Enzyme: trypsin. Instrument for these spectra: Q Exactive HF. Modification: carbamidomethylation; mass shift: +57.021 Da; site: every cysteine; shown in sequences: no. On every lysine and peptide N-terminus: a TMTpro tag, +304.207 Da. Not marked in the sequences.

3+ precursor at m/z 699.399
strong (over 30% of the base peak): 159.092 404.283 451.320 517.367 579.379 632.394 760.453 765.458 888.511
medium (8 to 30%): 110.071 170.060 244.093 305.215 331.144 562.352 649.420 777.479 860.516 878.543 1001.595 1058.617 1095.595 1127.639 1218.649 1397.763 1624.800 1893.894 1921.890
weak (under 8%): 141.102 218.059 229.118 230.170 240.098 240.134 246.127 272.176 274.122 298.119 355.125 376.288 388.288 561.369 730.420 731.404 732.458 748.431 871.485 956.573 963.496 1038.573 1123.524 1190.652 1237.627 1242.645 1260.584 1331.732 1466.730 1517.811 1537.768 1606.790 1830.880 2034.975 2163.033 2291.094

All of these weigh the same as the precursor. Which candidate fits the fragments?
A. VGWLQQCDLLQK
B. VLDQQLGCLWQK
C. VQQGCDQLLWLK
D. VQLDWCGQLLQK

Which one? B, VLDQQLGCLWQK. Count of matched b and y ions: 6 for A, 16 for B, 2 for C and 5 for D.

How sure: very strong, 99%
Marked peaks: imm. W at 159.092, internal GC at 218.059, internal LD at 229.118, internal DQ at 244.093, internal CL-CO at 246.127, internal CL at 274.122, intact tag at 305.215, internal LGC at 331.144, a1 at 376.288, b1 at 404.283, y1 at 451.320, b2 at 517.367, y2-H2O at 561.369, y2-NH3 at 562.352, y2 at 579.379, b3 at 632.394, a4 at 732.458, y3-NH3 at 748.431, b4 at 760.453, y3 at 765.458, a5 at 860.516, b5-NH3 at 871.485, y4 at 878.543, b5 at 888.511, b6 at 1001.595, y5 at 1038.573, b7 at 1058.617, y6 at 1095.595, a8 at 1190.652, b8 at 1218.649, b9 at 1331.732, b10 at 1517.811